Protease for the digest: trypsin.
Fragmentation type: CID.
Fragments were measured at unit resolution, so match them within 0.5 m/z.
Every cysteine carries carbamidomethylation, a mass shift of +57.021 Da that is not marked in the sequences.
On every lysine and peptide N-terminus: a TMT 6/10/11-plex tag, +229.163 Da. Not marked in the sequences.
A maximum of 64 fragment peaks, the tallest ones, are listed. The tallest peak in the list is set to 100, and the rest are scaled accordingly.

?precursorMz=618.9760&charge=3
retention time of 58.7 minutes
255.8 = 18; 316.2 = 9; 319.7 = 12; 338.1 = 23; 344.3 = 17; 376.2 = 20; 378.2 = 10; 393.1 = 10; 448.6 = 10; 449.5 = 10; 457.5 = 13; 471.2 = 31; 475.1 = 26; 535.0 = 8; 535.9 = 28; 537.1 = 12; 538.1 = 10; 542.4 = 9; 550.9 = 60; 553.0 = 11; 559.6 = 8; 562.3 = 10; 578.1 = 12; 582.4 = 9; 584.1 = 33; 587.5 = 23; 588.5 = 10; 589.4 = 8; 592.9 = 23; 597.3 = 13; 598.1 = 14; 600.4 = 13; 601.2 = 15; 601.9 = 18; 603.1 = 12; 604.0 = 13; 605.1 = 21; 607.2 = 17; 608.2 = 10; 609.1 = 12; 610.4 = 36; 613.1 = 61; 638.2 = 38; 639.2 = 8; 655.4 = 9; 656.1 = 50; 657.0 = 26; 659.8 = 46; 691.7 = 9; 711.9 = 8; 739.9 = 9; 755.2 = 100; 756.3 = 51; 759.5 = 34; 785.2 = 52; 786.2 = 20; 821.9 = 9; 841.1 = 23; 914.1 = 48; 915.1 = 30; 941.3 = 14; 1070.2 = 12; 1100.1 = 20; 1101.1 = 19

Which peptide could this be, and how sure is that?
{"NPSQVWEFYHYR": "99%"}

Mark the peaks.
338.1 -> y2 | 393.1 -> y5(2+) | 457.5 -> y6(2+) | 471.2 -> b6(2+) | 475.1 -> y3 | 535.9 -> b7(2+) | 550.9 -> y7(2+) | 609.1 -> b8(2+) | 613.1 -> parent-H2O(3+) | 638.2 -> y4 | 639.2 -> y4 M+1 | 656.1 -> b4 | 657.0 -> b4 M+1 | 755.2 -> b5 | 759.5 -> b10(2+) | 785.2 -> y5 | 786.2 -> y5 M+1 | 914.1 -> y6 | 915.1 -> y6 M+1 | 941.3 -> b6 | 1070.2 -> b7 | 1100.1 -> y7

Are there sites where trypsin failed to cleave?
No missed cleavages.

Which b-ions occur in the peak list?
b4, b5, b6, b7, b8 and b10.

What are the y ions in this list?
y2, y3, y4, y5, y6 and y7.